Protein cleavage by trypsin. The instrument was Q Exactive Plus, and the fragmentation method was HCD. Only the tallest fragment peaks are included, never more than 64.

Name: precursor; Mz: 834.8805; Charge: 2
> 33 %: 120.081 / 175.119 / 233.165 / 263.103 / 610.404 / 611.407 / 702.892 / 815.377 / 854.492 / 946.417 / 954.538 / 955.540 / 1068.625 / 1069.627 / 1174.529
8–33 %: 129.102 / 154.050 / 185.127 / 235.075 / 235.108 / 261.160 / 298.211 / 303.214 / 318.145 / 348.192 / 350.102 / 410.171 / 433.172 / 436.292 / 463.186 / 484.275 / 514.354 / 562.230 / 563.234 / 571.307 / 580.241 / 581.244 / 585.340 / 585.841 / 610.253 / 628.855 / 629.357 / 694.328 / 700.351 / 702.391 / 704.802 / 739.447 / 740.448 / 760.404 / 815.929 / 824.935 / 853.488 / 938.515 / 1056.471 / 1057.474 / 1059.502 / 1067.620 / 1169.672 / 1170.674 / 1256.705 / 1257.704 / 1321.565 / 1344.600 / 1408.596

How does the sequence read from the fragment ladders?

The neutral mass of the precursor (m/z 834.8805, 2+) is 1667.746 Da.

y series, C-terminal residue first, counted from water plus a proton (19.018):
y1 185.127: +166.109 = R(+10.01)
y2 298.211: +113.084 = L/I
y(n) 484.275: +186.064 = perhaps W, or A + D, or E + G (order unknown)
y(n) 571.307: +87.032 = S
y(n) 700.351: +129.044 = E
y(n) 815.377: +115.026 = D
y(n) 946.417: +131.040 = M
y(n) 1059.502: +113.085 = L/I
y(n) 1174.529: +115.027 = D
y(n) 1321.565: +147.036 = M(+15.99)
y(n) 1408.596: +87.031 = S
What remains between the final y ion and the whole peptide (MH+)? 260.16 = perhaps F + L/I (order unknown)

b series read N-terminus first; origin at a proton (1.007):
b2 261.160: +260.153 = perhaps F + L/I (order unknown)
b3 348.192: +87.032 = S
b5 610.253: +262.061 = perhaps D + M(+15.99), or M + M (order unknown)

Combined: <260.153>SM[Oxidation]DLMDES<186.064>LR[Label:13C(6)15N(4)]. These steps give only the mass of each gap. Read L as L or I.

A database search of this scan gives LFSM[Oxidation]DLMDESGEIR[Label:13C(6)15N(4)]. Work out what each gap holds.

LF accounts for the 260.153 gap (calc. 260.152).
GE accounts for the 186.064 gap (calc. 186.064).
The peptide's calculated mass is 1667.741 Da.

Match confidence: near certain, 99%
Assignments: 120.081 -> immonium F | 185.127 -> y1 | 233.165 -> a2 | 261.160 -> b2 | 298.211 -> y2 | 348.192 -> b3 | 350.102 -> internal-SM[Oxidation]D | 463.186 -> internal-SM[Oxidation]DL | 484.275 -> y4 | 571.307 -> y5 | 610.253 -> b5 | 700.351 -> y6 | 704.802 -> y12 2+ | 815.377 -> y7 | 946.417 -> y8 | 1059.502 -> y9 | 1174.529 -> y10 | 1321.565 -> y11 | 1344.600 -> y12-CH4SO | 1408.596 -> y12